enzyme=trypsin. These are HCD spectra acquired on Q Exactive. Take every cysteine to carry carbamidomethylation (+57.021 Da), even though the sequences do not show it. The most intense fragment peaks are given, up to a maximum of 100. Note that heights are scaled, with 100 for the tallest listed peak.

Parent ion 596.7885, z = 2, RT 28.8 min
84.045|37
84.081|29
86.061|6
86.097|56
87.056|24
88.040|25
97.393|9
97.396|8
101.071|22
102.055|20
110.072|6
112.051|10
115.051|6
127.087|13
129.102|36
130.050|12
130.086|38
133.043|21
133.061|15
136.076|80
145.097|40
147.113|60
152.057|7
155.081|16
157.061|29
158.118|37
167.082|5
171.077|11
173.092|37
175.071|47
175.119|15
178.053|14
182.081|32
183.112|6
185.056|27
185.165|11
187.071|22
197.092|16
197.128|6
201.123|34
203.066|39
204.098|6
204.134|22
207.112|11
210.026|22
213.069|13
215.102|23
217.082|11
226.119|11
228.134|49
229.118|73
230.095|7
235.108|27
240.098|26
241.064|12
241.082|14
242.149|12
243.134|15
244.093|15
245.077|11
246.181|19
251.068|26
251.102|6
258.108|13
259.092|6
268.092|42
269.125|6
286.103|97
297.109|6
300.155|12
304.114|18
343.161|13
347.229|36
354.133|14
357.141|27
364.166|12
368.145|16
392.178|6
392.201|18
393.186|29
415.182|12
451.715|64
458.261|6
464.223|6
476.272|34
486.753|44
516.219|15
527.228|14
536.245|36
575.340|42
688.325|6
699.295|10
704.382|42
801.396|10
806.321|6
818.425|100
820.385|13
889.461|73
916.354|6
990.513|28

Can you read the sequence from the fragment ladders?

The precursor m/z of 596.7885 at charge 2+ translates to a neutral mass of 1191.562 Da.

Starting from water plus a proton (19.018), the y series reads from the C-terminus:
y1 147.113: +128.095 = K
y2 246.181: +99.068 = V
y3 347.229: +101.048 = T
y4 476.272: +129.043 = E
y5 575.340: +99.068 = V
y6 704.382: +129.042 = E
y7 818.425: +114.043 = N
y8 889.461: +71.036 = A
y9 990.513: +101.052 = T
Step from the last y ion to MH+: 202.06 = perhaps D + S (order unknown)

b series, read from the N-terminus, starting from a proton (1.007):
b2 203.066: +202.059 = perhaps A + M, or D + S (order unknown)
b3 304.114: +101.048 = T

Together the steps give (202.059 Da)TANEVETVK, with each open stretch written as its mass.

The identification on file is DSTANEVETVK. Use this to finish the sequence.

202.059 = DS (calculated 202.059)
Peptide mass: 1191.562 Da (calculated).

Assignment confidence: confident
Interpreted peaks: [(147.11, "y(1)"), (246.18, "y(2)"), (347.23, "y(3)"), (476.27, "y(4)"), (575.34, "y(5)"), (704.38, "y(6)"), (818.43, "y(7)"), (889.46, "y(8)"), (990.51, "y(9)"), (203.07, "b(2)"), (304.11, "b(3)"), (129.10, "y(1)-H2O"), (130.09, "y(1)-NH3"), (458.26, "y(4)-H2O"), (801.40, "y(7)-NH3"), (486.75, "y(9)-H2O(2+)"), (185.06, "b(2)-H2O"), (286.10, "b(3)-H2O"), (357.14, "b(4)-H2O"), (699.30, "b(7)-H2O"), (88.04, "a(1)"), (175.07, "a(2)"), (343.16, "internal NEV"), (84.05, "immonium E-H2O"), (84.08, "immonium K-NH3"), (87.06, "immonium N"), (102.06, "immonium E")]